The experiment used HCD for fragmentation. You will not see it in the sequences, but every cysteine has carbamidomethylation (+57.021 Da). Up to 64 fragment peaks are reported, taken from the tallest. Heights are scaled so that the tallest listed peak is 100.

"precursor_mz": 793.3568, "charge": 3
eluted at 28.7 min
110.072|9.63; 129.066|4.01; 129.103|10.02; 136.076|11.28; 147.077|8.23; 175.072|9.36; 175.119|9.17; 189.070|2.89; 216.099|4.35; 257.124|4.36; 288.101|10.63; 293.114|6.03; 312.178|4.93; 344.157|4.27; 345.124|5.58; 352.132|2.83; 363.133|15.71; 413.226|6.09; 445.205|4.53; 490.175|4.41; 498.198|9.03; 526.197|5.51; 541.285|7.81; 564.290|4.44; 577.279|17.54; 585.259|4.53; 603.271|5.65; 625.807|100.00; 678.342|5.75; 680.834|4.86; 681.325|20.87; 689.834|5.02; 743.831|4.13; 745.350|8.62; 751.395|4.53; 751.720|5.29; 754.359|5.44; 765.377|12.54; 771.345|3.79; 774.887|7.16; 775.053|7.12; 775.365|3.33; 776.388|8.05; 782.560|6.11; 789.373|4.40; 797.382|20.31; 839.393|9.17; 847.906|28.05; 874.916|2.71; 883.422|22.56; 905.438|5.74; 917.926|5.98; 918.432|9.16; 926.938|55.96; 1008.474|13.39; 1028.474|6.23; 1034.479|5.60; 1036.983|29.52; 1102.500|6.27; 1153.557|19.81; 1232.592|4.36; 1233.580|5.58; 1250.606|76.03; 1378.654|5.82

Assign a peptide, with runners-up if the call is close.
SSMGYSATSQQPPQYSHQTHR
Estimated probability: 99%

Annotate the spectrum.
110.072 (imm(H)), 136.076 (imm(Y)), 147.077 (a2), 175.072 (b2), 175.119 (y1), 189.070 (internal-MG), 216.099 (internal-SQ), 257.124 (internal-QQ), 288.101 (b3-H2O), 312.178 (y2), 344.157 (internal-SQQ), 345.124 (b4-H2O), 352.132 (internal-MGY), 363.133 (b4), 413.226 (y3), 445.205 (internal-TSQQ), 526.197 (b5), 541.285 (y4), 577.279 (y9++), 625.807 (y10++), 678.342 (y5), 680.834 (y11-H2O++), 681.325 (y11-NH3++), 689.834 (y11++), 745.350 (y12-NH3++), 765.377 (y6), 797.382 (y13++), 839.393 (y14-NH3++), 847.906 (y14++), 874.916 (y15-NH3++), 883.422 (y15++), 917.926 (y16-H2O++), 918.432 (y16-NH3++), 926.938 (y16++), 1008.474 (y17++), 1028.474 (y18-NH3++), 1036.983 (y18++), 1102.500 (y19++), 1153.557 (y9), 1232.592 (y10-H2O), 1233.580 (y10-NH3), 1250.606 (y10), 1378.654 (y11)